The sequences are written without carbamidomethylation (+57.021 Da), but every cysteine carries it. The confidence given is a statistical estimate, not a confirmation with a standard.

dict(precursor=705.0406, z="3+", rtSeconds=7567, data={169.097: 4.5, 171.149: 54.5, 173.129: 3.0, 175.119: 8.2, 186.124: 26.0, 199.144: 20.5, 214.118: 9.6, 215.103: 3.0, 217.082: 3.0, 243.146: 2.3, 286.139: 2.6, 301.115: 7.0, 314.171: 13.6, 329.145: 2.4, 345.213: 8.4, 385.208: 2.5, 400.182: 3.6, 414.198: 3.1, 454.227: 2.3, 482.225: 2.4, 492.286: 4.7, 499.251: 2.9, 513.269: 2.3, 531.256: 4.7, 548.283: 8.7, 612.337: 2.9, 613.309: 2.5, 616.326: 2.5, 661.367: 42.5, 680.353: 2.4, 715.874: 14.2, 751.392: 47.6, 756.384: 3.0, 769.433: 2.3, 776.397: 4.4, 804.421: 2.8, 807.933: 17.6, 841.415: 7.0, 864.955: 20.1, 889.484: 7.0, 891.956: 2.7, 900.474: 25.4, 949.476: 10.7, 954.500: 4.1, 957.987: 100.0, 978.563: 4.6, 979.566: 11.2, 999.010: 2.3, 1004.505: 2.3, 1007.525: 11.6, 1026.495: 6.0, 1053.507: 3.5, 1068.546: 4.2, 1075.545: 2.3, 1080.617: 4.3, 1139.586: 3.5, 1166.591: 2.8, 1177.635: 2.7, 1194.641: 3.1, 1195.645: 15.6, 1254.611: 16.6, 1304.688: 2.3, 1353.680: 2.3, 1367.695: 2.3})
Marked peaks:
175.119: y1
548.283: y4
661.367: y5
776.397: y6
889.484: y7
1004.505: y8
1075.545: y9
616.326: y10++
680.353: y11++
715.874: y12++
751.392: y13++
807.933: y14++
864.955: y15++
900.474: y16++
957.987: y17++
1007.525: y18++
199.144: b2
314.171: b3
385.208: b4
499.251: b5
612.337: b6
531.256: y4-NH3
891.956: y16-NH3++
949.476: y17-NH3++
999.010: y18-NH3++
482.225: b5-NH3
171.149: a2
215.103: int VD
286.139: int VDA
301.115: int DAN
400.182: int VDAN
414.198: int DANI
Possible peptides:
- VVDANIAAQRADIDLPFER, 99%
PTMs: none | Molecular formula: C92H149N27O30 | Monoisotopic mass: 2112.0964 Da | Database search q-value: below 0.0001 | Protein's organism: Staphylococcus aureus | Observed mass: 2112.100 Da | Order not shown by the fragments: P16-E18

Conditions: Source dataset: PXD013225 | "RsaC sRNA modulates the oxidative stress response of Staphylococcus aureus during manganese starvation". Source organism: Staphylococcus aureus. Digestion protease: trypsin.